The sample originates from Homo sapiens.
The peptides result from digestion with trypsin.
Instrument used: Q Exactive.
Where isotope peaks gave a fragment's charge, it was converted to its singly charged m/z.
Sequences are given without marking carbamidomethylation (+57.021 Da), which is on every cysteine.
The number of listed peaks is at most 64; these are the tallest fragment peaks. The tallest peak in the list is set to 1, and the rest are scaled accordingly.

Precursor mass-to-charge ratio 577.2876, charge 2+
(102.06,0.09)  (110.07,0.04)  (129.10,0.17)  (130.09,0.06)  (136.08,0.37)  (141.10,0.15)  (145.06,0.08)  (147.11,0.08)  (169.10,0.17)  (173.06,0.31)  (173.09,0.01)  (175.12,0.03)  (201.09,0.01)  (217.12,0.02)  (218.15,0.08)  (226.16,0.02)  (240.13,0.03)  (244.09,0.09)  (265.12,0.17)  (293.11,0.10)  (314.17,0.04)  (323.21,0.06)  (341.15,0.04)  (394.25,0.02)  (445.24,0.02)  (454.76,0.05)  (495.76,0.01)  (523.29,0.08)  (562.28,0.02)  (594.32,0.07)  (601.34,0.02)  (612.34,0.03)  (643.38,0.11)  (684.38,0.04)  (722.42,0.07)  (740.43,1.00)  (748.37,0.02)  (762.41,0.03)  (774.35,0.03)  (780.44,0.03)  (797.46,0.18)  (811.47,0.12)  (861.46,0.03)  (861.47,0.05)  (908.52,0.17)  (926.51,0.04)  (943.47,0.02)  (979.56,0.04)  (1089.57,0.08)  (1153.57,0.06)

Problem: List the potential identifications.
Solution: YELM[Oxidation]RPSNK (confidence 0.99)

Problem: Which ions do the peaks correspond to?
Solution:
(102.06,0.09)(immonium E)  (110.07,0.04)(unassigned)  (129.10,0.17)(y1-H2O)  (130.09,0.06)(y1-NH3)  (136.08,0.37)(immonium Y)  (141.10,0.15)(unassigned)  (145.06,0.08)(unassigned)  (147.11,0.08)(y1)  (169.10,0.17)(unassigned)  (173.06,0.31)(unassigned)  (173.09,0.01)(unassigned)  (175.12,0.03)(unassigned)  (201.09,0.01)(unassigned)  (217.12,0.02)(unassigned)  (218.15,0.08)(unassigned)  (226.16,0.02)(unassigned)  (240.13,0.03)(unassigned)  (244.09,0.09)(unassigned)  (265.12,0.17)(a2)  (293.11,0.10)(b2)  (314.17,0.04)(unassigned)  (323.21,0.06)(unassigned)  (341.15,0.04)(unassigned)  (394.25,0.02)(unassigned)  (445.24,0.02)(y4)  (454.76,0.05)(unassigned)  (495.76,0.01)(y8²⁺)  (523.29,0.08)(unassigned)  (562.28,0.02)(unassigned)  (594.32,0.07)(unassigned)  (601.34,0.02)(y5)  (612.34,0.03)(unassigned)  (643.38,0.11)(unassigned)  (684.38,0.04)(y6-CH4SO)  (722.42,0.07)(unassigned)  (740.43,1.00)(unassigned)  (748.37,0.02)(y6)  (762.41,0.03)(unassigned)  (774.35,0.03)(unassigned)  (780.44,0.03)(unassigned)  (797.46,0.18)(y7-CH4SO)  (811.47,0.12)(unassigned)  (861.46,0.03)(y7)  (861.47,0.05)(unassigned)  (908.52,0.17)(unassigned)  (926.51,0.04)(y8-CH4SO)  (943.47,0.02)(unassigned)  (979.56,0.04)(unassigned)  (1089.57,0.08)(unassigned)  (1153.57,0.06)(unassigned)

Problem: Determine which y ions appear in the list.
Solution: y1, y4, y5, y6, y7 and y8.

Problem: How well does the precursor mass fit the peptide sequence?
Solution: The calculated m/z is 577.2871, so the error is +0.8 ppm.

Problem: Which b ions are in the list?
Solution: b2.

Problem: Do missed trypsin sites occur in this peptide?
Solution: The peptide contains none.